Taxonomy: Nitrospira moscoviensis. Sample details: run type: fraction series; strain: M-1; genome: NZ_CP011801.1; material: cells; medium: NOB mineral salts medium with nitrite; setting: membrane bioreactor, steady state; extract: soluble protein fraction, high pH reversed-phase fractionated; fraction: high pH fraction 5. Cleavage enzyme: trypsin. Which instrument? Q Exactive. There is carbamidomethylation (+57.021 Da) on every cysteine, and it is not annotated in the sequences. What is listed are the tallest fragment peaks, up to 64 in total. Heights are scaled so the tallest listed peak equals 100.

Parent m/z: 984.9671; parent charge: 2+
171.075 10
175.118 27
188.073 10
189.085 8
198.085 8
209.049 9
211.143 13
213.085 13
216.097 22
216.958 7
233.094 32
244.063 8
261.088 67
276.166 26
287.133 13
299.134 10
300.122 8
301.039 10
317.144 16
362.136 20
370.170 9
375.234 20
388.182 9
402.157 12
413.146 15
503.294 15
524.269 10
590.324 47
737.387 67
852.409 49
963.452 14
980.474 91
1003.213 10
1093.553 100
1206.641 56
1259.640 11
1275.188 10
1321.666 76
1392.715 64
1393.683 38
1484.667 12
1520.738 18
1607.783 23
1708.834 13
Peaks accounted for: internal TS-H2O 171.08 | y1 175.12 | internal TS 189.09 | internal SQ-H2O 198.09 | internal SQ 216.10 | a2 233.09 | b2 261.09 | y2 276.17 | internal SQA 287.13 | internal TSQ-H2O 299.13 | internal TSQ 317.14 | b3 362.14 | y3 375.23 | internal TSQA 388.18 | internal SQAD 402.16 | y4 503.29 | y5 590.32 | y6 737.39 | y7 852.41 | y8-NH3 963.45 | y8 980.47 | y9 1093.55 | y10 1206.64 | y11 1321.67 | y12 1392.72 | y13 1520.74 | y14 1607.78 | y15 1708.83
Peptide call: METSQADLLQDFSQVTR (99%)
Mods: none; Formula: C82H133N23O31S; Explained intensity: 83%; Backbone bonds with an ion: 15 of 16; From protein: Uncharacterized protein (NITMOv2_4574, A0A0K2GK18); Position in protein: 1-17; Measured neutral mass: 1967.920 Da